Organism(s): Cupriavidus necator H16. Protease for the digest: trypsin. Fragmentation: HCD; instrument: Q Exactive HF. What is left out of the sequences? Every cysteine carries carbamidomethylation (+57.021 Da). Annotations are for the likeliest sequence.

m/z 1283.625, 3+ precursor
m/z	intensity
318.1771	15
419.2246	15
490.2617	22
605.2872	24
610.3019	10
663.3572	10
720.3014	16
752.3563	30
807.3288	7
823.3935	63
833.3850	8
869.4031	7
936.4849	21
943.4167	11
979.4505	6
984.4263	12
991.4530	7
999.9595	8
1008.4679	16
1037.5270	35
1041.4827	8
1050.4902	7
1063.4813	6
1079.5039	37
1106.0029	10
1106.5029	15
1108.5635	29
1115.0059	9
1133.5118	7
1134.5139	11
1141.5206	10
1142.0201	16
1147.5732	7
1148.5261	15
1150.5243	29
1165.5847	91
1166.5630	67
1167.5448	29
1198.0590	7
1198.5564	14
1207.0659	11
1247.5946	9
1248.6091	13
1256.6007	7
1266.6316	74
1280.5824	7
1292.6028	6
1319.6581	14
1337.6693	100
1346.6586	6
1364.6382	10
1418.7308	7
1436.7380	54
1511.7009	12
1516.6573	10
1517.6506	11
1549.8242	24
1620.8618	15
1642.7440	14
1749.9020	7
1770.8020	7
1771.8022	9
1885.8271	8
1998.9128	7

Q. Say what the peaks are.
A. 318.1771 (y4+); 419.2246 (y5+); 490.2617 (y6+); 605.2872 (y7+); 752.3563 (y8+); 936.4849 (y10+); 1037.5270 (y11+); 1108.5635 (y12+); 1165.5847 (y13+); 1266.6316 (y14+); 1337.6693 (y15+); 1436.7380 (y16+); 1549.8242 (y17+); 1620.8618 (y18+); 1749.9020 (y19+); 663.3572 (b7+); 823.3935 (b8+); 1008.4679 (b10+); 1079.5039 (b11+); 1364.6382 (b14+); 1511.7009 (b15+); 1642.7440 (b16+); 1770.8020 (b17+); 1885.8271 (b18+); 943.4167 (b18++); 1998.9128 (b19+); 999.9595 (b19++); 1050.4902 (b20++); 1115.0059 (b21++); 1150.5243 (b22++); 1207.0659 (b23++); 1256.6007 (b24++); 1147.5732 (y13-H2O+); 1319.6581 (y15-H2O+); 1418.7308 (y16-H2O+); 1148.5261 (b12-H2O+); 1041.4827 (b20-H2O++); 1106.0029 (b21-H2O++); 1106.5029 (b21-NH3++); 1141.5206 (b22-H2O++); 1142.0201 (b22-NH3++); 1198.0590 (b23-H2O++); 1198.5564 (b23-NH3++); 1247.5946 (b24-H2O++); 720.3014 (internal PTFMQD); 1771.8022 (b17+ 13C)

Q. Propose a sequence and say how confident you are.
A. AQGAVHVCNAASPTFMQDLTEALVATGATIAFDATGGGK
Reliability: 99%
Runners-up: none

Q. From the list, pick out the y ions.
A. y4, y5, y6, y7, y8, y10, y11, y12, y13, y14, y15, y16, y17, y18 and y19.

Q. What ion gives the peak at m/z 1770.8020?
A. m/z 1770.8020 is assigned as b17+, that is, the first 17 residues (AQGAVHVCNAASPTFMQ), charge 1+.

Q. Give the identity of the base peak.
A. m/z 1337.6693 is identified as y15+, representing the last 15 residues (ATGATIAFDATGGGK), charge 1+.

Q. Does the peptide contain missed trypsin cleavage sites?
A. Missed sites: 0.